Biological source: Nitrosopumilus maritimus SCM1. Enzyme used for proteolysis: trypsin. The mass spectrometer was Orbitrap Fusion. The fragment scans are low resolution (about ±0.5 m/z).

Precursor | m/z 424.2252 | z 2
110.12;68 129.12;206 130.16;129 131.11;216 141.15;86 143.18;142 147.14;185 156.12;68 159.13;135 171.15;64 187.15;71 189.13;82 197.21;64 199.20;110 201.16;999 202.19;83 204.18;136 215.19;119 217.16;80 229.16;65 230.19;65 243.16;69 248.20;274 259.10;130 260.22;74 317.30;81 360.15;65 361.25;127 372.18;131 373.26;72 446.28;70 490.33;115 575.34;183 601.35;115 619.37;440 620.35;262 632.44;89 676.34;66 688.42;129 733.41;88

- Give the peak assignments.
  129.12 is y1-H2O | 147.14 is y1 | 201.16 is a2 | 229.16 is b2 | 248.20 is y2 | 361.25 is y3 | 490.33 is y4 | 601.35 is y5-H2O | 619.37 is y5

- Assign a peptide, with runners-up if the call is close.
  1) DIEEITK (high)

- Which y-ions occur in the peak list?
  y1, y2, y3, y4 and y5.